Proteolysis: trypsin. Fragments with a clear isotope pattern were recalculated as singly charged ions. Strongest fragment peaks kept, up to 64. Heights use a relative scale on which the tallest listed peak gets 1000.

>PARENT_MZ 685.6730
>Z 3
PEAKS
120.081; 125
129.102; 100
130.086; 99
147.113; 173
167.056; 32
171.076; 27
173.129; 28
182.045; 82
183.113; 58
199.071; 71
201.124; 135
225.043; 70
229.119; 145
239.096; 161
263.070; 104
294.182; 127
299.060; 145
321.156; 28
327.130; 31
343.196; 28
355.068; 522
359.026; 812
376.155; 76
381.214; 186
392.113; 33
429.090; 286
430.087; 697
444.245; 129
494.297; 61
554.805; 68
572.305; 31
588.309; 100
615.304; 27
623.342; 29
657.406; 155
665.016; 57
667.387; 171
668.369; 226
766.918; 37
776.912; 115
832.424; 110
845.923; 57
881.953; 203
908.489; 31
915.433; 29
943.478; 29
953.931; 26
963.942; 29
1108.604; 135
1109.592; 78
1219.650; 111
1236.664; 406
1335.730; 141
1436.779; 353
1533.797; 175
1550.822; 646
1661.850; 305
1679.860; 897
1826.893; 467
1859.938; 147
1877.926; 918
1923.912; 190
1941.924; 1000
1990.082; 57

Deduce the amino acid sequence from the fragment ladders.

From precursor m/z 685.6730 and charge 3+, the neutral mass comes to 2053.997 Da.

y series from the C-terminal end, starting value H2O + H+ (19.018):
y1 147.113: +128.095 = K
y2 294.182: +147.069 = F
y3 381.214: +87.032 = S
y4 494.297: +113.083 = L/I
y5 623.342: +129.045 = E
y7 908.489: +285.147 = a mass that would fit E + R, or V + W
y9 1108.604: +200.115 = a mass that would fit L/I + S, or T + V
y10 1236.664: +128.060 = Q
y11 1335.730: +99.066 = V
y12 1436.779: +101.049 = T
y13 1550.822: +114.043 = N
y14 1679.860: +129.038 = E
y15 1826.893: +147.033 = M(+15.99)
y16 1941.924: +115.031 = D
Gap between the last y ion and the whole peptide (MH+): 113.08 = L/I

b ions: N-terminus first, starting mass one proton (1.007):
b2 229.119: +228.112 = a mass that would fit D + L/I, or E + V, or M + P
b3 376.155: +147.036 = M(+15.99)

From these steps alone: LDM(ox)ENTVQ<gap 200.115><gap 285.147>ELSFK. Mass does not tell L from I, so L stands for either.

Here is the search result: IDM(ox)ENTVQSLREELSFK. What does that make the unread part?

200.115 Da is SL, whose residues add up to 200.116.
285.147 Da is RE, whose residues add up to 285.144.
The whole peptide comes to 2053.999 Da, against 2053.997 measured.

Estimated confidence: very high
Fragment matches: {"120.08": "imm(F)", "129.10": "y1-H2O", "130.09": "y1-NH3", "147.11": "y1", "201.12": "a2", "229.12": "b2", "263.07": "internal DM(ox)", "294.18": "y2", "376.16": "b3", "381.21": "y3", "392.11": "internal DM(ox)E", "494.30": "y4", "554.81": "y9²⁺", "623.34": "y5", "668.37": "y11²⁺", "908.49": "y7", "1108.60": "y9", "1236.66": "y10", "1335.73": "y11", "1436.78": "y12", "1533.80": "y13-NH3", "1550.82": "y13", "1661.85": "y14-H2O", "1679.86": "y14", "1826.89": "y15", "1877.93": "y16-CH4SO", "1923.91": "y16-H2O", "1941.92": "y16"}